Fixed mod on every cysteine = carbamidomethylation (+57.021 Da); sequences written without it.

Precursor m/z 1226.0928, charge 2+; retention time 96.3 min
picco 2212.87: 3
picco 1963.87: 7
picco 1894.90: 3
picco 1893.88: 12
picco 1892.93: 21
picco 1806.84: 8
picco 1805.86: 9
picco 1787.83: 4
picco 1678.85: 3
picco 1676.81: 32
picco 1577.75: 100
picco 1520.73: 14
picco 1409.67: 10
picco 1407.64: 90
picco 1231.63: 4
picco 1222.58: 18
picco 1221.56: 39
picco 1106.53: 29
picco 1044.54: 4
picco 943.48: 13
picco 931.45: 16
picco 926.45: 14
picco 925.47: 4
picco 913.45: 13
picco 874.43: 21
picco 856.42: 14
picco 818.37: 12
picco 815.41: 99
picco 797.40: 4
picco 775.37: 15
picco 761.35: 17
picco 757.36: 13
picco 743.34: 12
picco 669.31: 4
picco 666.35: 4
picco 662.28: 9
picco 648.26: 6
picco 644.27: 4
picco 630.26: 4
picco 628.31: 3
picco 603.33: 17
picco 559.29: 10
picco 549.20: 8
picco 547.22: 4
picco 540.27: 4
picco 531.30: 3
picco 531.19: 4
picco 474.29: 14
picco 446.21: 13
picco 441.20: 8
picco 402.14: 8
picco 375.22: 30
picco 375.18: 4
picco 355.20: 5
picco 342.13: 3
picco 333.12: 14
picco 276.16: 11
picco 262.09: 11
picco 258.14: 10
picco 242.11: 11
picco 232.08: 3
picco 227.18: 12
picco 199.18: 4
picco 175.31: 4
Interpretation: LITCASEVGIWDYQPDEVVEK, secure
Chemical formula: C109H167N25O37S
Error: +1.4 ppm
Bond coverage: 15 of 20
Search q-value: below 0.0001
Peaks accounted for: a2 199.18 | b2 227.18 | internal CA 232.08 | y2-H2O 258.14 | internal TC 262.09 | y2 276.16 | internal TCA 333.12 | internal PDE 342.13 | y3 375.22 | internal PDEV 441.20 | internal ITCA 446.21 | y4 474.29 | a5 531.30 | internal PDEVV 540.27 | b5 559.29 | y5 603.33 | b6-H2O 628.31 | internal PDEVVE 669.31 | b7-H2O 757.36 | b7 775.37 | y7-H2O 797.40 | y7 815.41 | b8-H2O 856.42 | b8 874.43 | b9-H2O 913.45 | y8-H2O 925.47 | y8-NH3 926.45 | b9 931.45 | y8 943.48 | b10 1044.54 | y9 1106.53 | y10 1221.56 | y11 1407.64 | y12 1520.73 | y13 1577.75 | y14 1676.81 | y15-H2O 1787.83 | y15 1805.86

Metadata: Derived from Escherichia coli. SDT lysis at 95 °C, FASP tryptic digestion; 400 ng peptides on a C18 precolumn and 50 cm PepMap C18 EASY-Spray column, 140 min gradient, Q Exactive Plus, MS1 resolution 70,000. Sample conditions: strain: K-12; material: cell pellet; medium: M9 minimal medium with glucose. The digestion used trypsin. Instrument: Q Exactive Plus, HCD.